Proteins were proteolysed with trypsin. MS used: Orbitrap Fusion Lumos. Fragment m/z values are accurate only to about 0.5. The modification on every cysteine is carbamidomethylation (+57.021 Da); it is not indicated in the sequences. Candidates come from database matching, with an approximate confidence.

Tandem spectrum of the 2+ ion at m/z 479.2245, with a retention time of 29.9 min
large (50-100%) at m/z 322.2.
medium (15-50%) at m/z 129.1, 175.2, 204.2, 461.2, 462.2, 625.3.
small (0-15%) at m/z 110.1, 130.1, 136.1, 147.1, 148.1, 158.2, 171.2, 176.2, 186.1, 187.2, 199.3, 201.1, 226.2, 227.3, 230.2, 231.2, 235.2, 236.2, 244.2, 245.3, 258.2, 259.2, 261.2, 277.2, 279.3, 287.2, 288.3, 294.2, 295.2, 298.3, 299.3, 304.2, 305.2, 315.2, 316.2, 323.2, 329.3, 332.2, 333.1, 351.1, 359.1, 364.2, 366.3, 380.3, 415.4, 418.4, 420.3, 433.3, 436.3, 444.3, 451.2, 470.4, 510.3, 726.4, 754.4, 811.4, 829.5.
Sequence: QGFDTSFR - 99%
Modifications: none
Elemental formula: C42H60N12O14
Calculated monoisotopic mass: 956.4352 Da
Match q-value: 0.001
Precursor neutral mass: 956.434 Da
What each peak is: 175.2 is y1, 186.1 is b2, 305.2 is a3 or y2-17, 315.2 is b3-18, 322.2 is y2, 333.1 is b3, 510.3 is y4, 625.3 is y5, 754.4 is y6-18, 811.4 is y7-18